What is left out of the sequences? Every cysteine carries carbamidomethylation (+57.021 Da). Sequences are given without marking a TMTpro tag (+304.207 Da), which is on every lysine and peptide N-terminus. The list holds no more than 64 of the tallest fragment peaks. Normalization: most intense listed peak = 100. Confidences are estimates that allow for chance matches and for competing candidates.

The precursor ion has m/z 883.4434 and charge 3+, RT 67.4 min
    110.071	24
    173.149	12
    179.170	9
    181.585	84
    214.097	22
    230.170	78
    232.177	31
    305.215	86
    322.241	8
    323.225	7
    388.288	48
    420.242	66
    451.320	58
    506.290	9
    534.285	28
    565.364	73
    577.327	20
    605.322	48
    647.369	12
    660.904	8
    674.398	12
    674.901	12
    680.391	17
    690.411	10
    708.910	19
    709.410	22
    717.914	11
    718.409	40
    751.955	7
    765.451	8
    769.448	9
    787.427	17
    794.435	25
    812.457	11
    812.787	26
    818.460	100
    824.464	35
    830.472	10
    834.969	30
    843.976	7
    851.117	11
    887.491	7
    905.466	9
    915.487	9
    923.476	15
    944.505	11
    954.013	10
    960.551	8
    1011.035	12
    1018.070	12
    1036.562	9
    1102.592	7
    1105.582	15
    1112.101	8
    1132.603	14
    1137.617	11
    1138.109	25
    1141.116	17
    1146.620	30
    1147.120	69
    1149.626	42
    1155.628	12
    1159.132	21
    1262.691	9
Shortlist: {"DNALS(ph)QKS(ph)IENDNK": "secure, 99%"}
Modifications: phosphorylation on S5 and phosphorylation on S8
Error: +0.2 ppm
Intensity explained: 38%
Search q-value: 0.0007
Source protein: KHDC4/BBP-like KH-domain type I domain-containing protein (PF3D7_0510100, Q8I403)
Species: Plasmodium falciparum
Residues whose order the peaks leave open: S5-S8
Ion assignments:
305.22: tag ion
420.24: b_1
451.32: y_1
506.29: a_2
534.29: b_2
565.36: y_2
577.33: a_3
605.32: b_3
674.40: b_7-98^2+
674.90: b_7-98^2+ isotope
680.39: y_3
690.41: a_4
718.41: b_4
769.45: y_8-98^2+
787.43: b_5-98
794.44: y_4
905.47: y_5-18
915.49: b_6-98
923.48: y_5
1036.56: y_6
1105.58: y_7-98

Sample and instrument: This one is from Plasmodium falciparum 3D7. The study examines how stimulation loop phosphorylation (T695) and cGMP binding regulate the Plasmodium falciparum cGMP-dependent protein kinase PKG during egress. Schizonts from a PKG-GFP control line and rapamycin-treated T695A and T695E mutant lines were synchronised with compound 2, released for 15 minutes, and profiled by TMTpro 18-plex phosphoproteomics. All conditions are mixed in each run. The sample: strain: 3D7; material: schizonts; treatment: compound 2 for 2 h then washout for 15 min; extract: phosphopeptides (SMOAC TiO2 and Fe-NTA), high pH reversed-phase fraction; tmt mix: PKG-GFP control, pkg T695A and pkg T695E lines (rapamycin treated), 3 biological x 2 technical replicates; fraction: 4. Proteolysis was carried out with trypsin. MS instrument: Orbitrap Eclipse | fragmentation: HCD.